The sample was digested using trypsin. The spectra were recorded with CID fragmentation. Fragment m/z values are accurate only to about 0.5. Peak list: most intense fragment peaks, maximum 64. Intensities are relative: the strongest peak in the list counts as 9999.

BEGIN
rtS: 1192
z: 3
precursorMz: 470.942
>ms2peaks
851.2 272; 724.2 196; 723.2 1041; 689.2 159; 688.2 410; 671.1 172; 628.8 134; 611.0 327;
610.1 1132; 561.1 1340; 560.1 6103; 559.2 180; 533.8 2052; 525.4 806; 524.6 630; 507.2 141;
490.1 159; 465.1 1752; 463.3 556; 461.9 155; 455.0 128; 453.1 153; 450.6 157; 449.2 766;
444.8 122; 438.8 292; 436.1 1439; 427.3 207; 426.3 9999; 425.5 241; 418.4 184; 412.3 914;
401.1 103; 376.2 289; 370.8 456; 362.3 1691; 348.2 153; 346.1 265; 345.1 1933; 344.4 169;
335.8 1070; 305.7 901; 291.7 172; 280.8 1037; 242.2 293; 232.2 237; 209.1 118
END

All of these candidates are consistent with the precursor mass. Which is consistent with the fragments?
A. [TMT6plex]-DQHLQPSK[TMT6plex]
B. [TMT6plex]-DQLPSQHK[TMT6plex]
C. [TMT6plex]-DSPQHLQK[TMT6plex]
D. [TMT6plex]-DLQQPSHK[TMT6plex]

Candidate A.

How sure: 99%
Peaks accounted for: 426.3 [b5++]; 560.1 [y3]; 533.8 [y7++]; 345.1 [b1 or y4++]; 465.1 [p-H2O+++]; 362.3 [b4++]; 561.1 [y3 isotope]; 610.1 [b3]; 335.8 [y4-H2O++]; 723.2 [b4]; 280.8 [y3++]; 305.7 [b3++]; 524.6 [y7-H2O++]; 463.3 [y2]; 688.2 [y4]; 611.0 [b3 isotope]; 376.2 [y1]; 851.2 [b5]; 232.2 [y2++]; 724.2 [b4 isotope]; 689.2 [y4 isotope]